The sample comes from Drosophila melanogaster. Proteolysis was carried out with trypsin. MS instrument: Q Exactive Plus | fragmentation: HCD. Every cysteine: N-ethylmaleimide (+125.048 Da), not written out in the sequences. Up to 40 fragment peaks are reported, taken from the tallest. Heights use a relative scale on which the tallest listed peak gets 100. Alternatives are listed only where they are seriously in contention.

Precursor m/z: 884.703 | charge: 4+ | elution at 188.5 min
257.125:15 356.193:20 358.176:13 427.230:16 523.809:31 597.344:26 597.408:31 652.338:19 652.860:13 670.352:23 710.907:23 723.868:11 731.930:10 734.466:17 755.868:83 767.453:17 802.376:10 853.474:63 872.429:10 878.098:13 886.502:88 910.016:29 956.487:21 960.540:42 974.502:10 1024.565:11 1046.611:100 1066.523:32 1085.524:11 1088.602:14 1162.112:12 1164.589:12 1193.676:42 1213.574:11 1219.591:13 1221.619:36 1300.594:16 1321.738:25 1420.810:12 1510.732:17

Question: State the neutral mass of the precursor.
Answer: First m/z − 1.00728, then × 4: 3534.783 Da.

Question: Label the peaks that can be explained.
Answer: 597.408 y5; 734.466 y6; 1046.611 y9; 523.809 y9^2; 1193.676 y10; 597.344 y10^2; 1321.738 y11; 1420.810 y12; 710.907 y12^2; 767.453 y13^2; 853.474 y15^2; 910.016 y16^2; 960.540 y17^2; 1024.565 y18^2; 1088.602 y19^2; 1162.112 y20^2; 356.193 b3; 427.230 b4; 670.352 b7; 956.487 b10; 1085.524 b11; 1213.574 b12; 652.860 y11-NH3^2; 652.338 b7-H2O; 257.125 internal QQ

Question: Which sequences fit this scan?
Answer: VQQAGSVSQAEQM(ox)QQTIGDIVQFPSQHPLVIR [0.99]

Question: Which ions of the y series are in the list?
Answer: y5, y6, y9, y10, y11, y12, y13, y15, y16, y17, y18, y19 and y20.